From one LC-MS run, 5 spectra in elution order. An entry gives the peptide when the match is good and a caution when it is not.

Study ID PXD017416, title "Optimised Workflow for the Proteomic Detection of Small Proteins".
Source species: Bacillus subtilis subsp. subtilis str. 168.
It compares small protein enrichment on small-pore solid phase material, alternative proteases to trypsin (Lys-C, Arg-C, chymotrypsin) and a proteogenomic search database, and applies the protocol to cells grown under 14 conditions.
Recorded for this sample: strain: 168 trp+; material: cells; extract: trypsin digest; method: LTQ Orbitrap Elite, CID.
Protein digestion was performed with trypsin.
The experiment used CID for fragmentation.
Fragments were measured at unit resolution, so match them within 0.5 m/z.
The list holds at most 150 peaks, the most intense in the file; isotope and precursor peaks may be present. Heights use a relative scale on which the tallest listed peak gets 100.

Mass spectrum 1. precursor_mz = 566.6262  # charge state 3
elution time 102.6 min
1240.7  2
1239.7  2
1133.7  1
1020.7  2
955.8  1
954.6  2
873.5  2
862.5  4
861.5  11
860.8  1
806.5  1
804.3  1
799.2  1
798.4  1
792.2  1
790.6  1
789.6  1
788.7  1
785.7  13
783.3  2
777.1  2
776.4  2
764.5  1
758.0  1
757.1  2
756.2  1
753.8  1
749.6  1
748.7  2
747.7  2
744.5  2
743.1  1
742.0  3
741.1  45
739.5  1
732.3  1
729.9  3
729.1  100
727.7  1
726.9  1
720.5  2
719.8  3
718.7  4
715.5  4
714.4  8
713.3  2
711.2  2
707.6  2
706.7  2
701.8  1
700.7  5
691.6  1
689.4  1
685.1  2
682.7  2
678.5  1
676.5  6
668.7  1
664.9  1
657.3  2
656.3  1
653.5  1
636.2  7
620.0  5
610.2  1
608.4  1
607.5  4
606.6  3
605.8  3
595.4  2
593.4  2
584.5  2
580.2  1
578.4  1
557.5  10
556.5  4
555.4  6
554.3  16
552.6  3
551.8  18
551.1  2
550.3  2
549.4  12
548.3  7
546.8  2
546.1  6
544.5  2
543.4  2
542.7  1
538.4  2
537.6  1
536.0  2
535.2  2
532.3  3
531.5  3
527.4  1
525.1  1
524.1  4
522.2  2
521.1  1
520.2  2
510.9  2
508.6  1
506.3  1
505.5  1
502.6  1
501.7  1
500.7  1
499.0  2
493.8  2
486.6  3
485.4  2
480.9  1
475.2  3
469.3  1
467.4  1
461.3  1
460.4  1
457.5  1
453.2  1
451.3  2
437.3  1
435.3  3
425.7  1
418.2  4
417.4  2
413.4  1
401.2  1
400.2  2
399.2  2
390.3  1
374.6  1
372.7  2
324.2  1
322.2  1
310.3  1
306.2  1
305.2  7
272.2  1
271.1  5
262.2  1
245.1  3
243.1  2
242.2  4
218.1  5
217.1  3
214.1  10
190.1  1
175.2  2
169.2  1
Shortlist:
1. (cam)-ALGEHLFEHFIEAK | 85%
Modifications: carbamidomethylation on the N-terminus | Monoisotopic mass: 1696.8573 Da | Share of listed intensity explained: 38% | From protein: Glutamine synthetase (glnA, P12425) | Observed mass: 1696.857 Da
Fragment annotation: 218.1 [y(2)], 607.5 [y(5)], 729.1 [y(12)^2], 785.7 [y(13)^2], 242.2 [b(2)], 620.0 [b(10)^2], 676.5 [b(11)^2], 741.1 [b(12)^2], 214.1 [a(2)], 271.1 [a(3)], 608.4 [y(5) M+1]

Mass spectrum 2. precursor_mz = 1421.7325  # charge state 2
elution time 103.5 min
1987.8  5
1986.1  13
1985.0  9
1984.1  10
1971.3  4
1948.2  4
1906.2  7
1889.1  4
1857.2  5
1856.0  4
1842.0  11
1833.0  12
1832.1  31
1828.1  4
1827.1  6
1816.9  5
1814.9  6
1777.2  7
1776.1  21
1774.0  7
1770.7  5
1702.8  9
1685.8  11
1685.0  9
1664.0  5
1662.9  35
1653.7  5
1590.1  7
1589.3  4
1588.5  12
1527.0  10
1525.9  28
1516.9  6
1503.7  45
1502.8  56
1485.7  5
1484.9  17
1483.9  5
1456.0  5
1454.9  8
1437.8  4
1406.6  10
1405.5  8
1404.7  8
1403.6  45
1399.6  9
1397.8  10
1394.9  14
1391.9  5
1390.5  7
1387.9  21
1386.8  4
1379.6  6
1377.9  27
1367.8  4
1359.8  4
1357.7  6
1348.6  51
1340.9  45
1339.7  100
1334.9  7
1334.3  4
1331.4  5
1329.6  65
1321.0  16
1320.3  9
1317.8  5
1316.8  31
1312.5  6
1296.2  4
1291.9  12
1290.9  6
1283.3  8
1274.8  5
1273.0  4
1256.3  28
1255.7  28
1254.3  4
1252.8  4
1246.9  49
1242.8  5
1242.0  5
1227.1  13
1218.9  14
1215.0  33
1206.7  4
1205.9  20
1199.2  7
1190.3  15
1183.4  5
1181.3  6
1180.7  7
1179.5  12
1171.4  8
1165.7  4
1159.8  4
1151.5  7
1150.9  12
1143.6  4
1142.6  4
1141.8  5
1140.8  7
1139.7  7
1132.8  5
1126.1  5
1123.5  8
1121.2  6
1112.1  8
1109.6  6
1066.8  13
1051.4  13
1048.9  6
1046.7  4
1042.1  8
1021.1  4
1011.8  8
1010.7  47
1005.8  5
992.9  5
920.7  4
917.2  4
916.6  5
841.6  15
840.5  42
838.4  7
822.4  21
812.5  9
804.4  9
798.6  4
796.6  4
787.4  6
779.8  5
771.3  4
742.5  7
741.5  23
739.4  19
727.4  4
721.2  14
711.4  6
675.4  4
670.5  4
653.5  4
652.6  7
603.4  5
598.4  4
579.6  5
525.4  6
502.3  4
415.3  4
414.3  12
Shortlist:
1. SPFGGGVHTPELHADSLEGLVAQQPGIK as its M+1 isotope | 98%
Modifications: none | Monoisotopic mass: 2840.4457 Da | Share of listed intensity explained: 61% | From protein: Pyruvate dehydrogenase E1 component subunit beta (pdhB, P21882) | Observed mass: 2841.450 Da (M+1 peak)
Fragment annotation: 414.3 [y(4)], 670.5 [y(6)], 741.5 [y(7)], 1010.7 [y(10)], 1139.7 [y(11)], 1252.8 [y(12)], 1339.7 [y(13)], 1454.9 [y(14)], 1525.9 [y(15)], 1662.9 [y(16)], 1776.1 [y(17)], 1255.7 [y(25)^2], 1329.6 [y(26)^2], 1377.9 [y(27)^2], 739.4 [b(8)], 840.5 [b(9)], 1066.8 [b(11)], 1179.5 [b(12)], 1316.8 [b(13)], 1387.9 [b(14)], 1502.8 [b(15)], 1702.8 [b(17)], 1832.1 [b(18)], 1889.1 [b(19)], 1150.9 [b(23)^2], 1215.0 [b(24)^2], 1291.9 [b(26)^2], 1348.6 [b(27)^2], 525.4 [y(5)-NH3], 1437.8 [y(14)-NH3], 1246.9 [y(25)-H2O^2], 1320.3 [y(26)-H2O^2], 822.4 [b(9)-H2O], 1484.9 [b(15)-H2O], 1984.1 [b(20)-H2O], 711.4 [a(8)], 812.5 [a(9)], 1359.8 [a(14)], 415.3 [y(4) M+1], 742.5 [y(7) M+1], 841.6 [b(9) M+1], 1011.8 [y(10) M+1], 1180.7 [b(12) M+1], 1317.8 [b(13) M+1], 1340.9 [y(13) M+1], 1456.0 [y(14) M+1], 1485.7 [b(15)-H2O M+1], 1503.7 [b(15) M+1], 1527.0 [y(15) M+1], 1664.0 [y(16) M+1], 1777.2 [y(17) M+1], 1833.0 [b(18) M+1], 1985.0 [b(20)-H2O M+1]

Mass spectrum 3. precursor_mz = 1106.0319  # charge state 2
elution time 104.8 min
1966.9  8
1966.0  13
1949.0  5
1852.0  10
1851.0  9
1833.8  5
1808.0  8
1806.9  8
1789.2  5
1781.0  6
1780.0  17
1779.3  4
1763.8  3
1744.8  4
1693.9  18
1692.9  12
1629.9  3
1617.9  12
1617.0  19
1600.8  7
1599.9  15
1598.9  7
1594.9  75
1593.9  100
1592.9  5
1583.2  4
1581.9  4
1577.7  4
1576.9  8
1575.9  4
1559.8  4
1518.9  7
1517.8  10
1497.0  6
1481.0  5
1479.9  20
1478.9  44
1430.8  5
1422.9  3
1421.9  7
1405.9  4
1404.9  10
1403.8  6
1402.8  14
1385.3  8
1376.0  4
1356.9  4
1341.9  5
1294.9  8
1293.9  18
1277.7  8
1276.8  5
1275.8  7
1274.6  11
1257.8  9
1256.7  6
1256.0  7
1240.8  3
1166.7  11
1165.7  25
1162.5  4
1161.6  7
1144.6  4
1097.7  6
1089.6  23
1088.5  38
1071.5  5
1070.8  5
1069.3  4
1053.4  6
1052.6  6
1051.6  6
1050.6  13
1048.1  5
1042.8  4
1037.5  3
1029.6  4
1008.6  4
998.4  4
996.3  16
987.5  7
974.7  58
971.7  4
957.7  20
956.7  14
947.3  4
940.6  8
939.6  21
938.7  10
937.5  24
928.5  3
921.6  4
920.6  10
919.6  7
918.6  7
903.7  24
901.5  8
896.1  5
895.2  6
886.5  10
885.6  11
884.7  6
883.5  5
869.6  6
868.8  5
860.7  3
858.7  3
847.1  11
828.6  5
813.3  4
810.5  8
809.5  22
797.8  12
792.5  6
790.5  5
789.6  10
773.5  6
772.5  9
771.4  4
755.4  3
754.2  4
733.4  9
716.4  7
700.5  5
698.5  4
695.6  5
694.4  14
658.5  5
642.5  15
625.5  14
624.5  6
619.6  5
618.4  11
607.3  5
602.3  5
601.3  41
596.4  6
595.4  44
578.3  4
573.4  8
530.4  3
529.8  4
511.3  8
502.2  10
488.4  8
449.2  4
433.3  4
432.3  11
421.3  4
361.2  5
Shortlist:
1. GYLANVN(deam)GQQDIQDVYADVK | 98%
Modifications: deamidation on N7 | Monoisotopic mass: 2210.0491 Da | Share of listed intensity explained: 61% | From protein: Adenylate kinase (adk, P16304) | Observed mass: 2210.049 Da
Fragment annotation: 361.2 [y(3)], 432.3 [y(4)], 595.4 [y(5)], 694.4 [y(6)], 809.5 [y(7)], 937.5 [y(8)], 1050.6 [y(9)], 1165.7 [y(10)], 1293.9 [y(11)], 1421.9 [y(12)], 1478.9 [y(13)], 1593.9 [y(14)], 797.8 [y(14)^2], 1692.9 [y(15)], 847.1 [y(15)^2], 1806.9 [y(16)], 939.6 [y(17)^2], 996.3 [y(18)^2], 618.4 [b(6)], 733.4 [b(7)], 918.6 [b(9)], 1161.6 [b(11)], 1274.6 [b(12)], 1402.8 [b(13)], 1517.8 [b(14)], 1617.0 [b(15)], 1780.0 [b(16)], 1851.0 [b(17)], 1966.0 [b(18)], 792.5 [y(7)-NH3], 920.6 [y(8)-NH3], 1404.9 [y(12)-NH3], 1575.9 [y(14)-H2O], 1576.9 [y(14)-NH3], 502.2 [b(5)-NH3], 601.3 [b(6)-NH3], 716.4 [b(7)-NH3], 772.5 [b(8)-H2O], 901.5 [b(9)-NH3], 1029.6 [b(10)-NH3], 1144.6 [b(11)-NH3], 1256.7 [b(12)-H2O], 1257.8 [b(12)-NH3], 1598.9 [b(15)-H2O], 1599.9 [b(15)-NH3], 1949.0 [b(18)-NH3], 433.3 [y(4) M+1], 596.4 [y(5) M+1], 602.3 [b(6)-NH3 M+1], 619.6 [b(6) M+1], 695.6 [y(6) M+1], 810.5 [y(7) M+1], 921.6 [y(8)-NH3 M+1], 938.7 [y(8) M+1], 1051.6 [y(9) M+1], 1162.5 [b(11) M+1], 1166.7 [y(10) M+1], 1294.9 [y(11) M+1], 1405.9 [y(12)-NH3 M+1], 1422.9 [y(12) M+1], 1479.9 [y(13) M+1], 1518.9 [b(14) M+1], 1577.7 [y(14)-NH3 M+1], 1594.9 [y(14) M+1], 1600.8 [b(15)-NH3 M+1], 1617.9 [b(15) M+1], 1781.0 [b(16) M+1], 1808.0 [y(16) M+1], 1852.0 [b(17) M+1], 1966.9 [b(18) M+1]

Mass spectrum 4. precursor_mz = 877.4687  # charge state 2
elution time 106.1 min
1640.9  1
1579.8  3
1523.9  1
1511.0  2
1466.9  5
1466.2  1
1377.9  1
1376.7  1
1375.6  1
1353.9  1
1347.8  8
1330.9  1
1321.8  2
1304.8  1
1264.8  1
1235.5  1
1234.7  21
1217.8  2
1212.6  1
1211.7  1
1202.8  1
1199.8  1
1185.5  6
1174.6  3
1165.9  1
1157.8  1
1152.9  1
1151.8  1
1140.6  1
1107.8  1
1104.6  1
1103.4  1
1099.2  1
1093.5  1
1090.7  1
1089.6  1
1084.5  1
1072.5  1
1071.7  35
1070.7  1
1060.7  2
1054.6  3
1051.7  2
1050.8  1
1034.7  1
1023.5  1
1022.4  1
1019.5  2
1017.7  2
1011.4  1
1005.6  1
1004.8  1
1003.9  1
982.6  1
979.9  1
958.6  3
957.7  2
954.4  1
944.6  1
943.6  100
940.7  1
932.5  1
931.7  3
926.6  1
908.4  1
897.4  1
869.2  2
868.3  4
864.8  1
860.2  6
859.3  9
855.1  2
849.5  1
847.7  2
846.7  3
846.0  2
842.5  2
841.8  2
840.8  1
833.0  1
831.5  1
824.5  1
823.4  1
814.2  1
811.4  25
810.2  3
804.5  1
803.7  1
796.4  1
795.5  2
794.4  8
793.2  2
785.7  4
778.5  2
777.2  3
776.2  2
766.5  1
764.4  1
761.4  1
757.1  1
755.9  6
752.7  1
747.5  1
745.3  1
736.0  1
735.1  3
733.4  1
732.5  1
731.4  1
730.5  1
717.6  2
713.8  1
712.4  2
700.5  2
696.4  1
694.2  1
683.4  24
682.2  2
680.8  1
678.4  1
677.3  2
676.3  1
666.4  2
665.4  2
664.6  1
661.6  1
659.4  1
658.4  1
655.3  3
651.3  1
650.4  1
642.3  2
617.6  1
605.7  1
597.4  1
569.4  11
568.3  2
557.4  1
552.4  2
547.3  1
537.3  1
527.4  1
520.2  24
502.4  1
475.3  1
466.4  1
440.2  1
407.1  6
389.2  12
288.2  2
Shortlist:
1. (cam)-VSYLYQPYNPAILR | 70%
Observed mass: 1752.923 Da
Fragment annotation: 569.4 [y(5)], 943.6 [y(8)], 1071.7 [y(9)], 1234.7 [y(10)], 1347.8 [y(11)], 755.9 [y(12)^2], 407.1 [b(3)], 520.2 [b(4)], 811.4 [b(6)], 1185.5 [b(9)], 1466.9 [b(12)], 389.2 [b(3)-H2O], 794.4 [b(6)-NH3], 655.3 [a(5)], 683.4 [b(5) or y(6)], 795.5 [b(6)-NH3 M+1], 944.6 [y(8) M+1], 1072.5 [y(9) M+1], 1235.5 [y(10) M+1]

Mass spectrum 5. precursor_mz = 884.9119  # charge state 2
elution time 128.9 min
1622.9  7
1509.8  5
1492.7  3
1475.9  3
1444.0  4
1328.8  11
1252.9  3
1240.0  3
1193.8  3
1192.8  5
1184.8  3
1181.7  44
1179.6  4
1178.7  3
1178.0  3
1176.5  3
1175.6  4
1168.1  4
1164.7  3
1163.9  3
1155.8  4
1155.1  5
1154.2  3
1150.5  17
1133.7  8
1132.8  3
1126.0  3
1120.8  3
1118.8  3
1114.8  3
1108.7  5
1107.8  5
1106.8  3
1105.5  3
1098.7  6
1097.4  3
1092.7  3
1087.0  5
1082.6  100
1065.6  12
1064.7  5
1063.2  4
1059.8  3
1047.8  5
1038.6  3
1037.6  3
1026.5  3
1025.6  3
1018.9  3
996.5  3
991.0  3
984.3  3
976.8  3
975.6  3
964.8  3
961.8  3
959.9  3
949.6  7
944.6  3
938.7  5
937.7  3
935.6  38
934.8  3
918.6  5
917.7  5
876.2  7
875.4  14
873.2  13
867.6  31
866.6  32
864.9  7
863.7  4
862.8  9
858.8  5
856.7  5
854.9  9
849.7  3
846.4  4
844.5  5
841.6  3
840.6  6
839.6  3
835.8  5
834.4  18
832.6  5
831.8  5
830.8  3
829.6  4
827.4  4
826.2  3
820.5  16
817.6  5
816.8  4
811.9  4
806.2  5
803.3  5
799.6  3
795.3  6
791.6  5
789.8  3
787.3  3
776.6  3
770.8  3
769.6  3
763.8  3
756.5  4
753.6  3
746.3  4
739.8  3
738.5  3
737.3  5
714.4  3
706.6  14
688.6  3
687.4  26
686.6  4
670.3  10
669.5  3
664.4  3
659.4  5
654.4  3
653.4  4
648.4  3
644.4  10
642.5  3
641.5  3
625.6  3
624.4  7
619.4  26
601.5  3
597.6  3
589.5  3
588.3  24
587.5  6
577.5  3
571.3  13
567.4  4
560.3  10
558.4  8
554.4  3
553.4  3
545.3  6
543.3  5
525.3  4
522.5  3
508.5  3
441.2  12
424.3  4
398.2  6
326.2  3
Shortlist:
1. (+26)-QGNDFVFDNSPDFLK | 85%
Modifications: an acetaldehyde adduct on the N-terminus | Monoisotopic mass: 1767.8104 Da | Share of listed intensity explained: 41% | From protein: Aldo-keto reductase IolS (iolS, P46336) | Observed mass: 1767.809 Da
Fragment annotation: 522.5 [y(4)], 619.4 [y(5)], 706.6 [y(6)], 820.5 [y(7)], 935.6 [y(8)], 1082.6 [y(9)], 1181.7 [y(10)], 1328.8 [y(11)], 326.2 [b(3)], 441.2 [b(4)], 588.3 [b(5)], 687.4 [b(6)], 834.4 [b(7)], 1150.5 [b(10)], 1065.6 [y(9)-NH3], 424.3 [b(4)-NH3], 571.3 [b(5)-NH3], 670.3 [b(6)-NH3], 1492.7 [b(13)-NH3], 560.3 [a(5)], 659.4 [a(6)]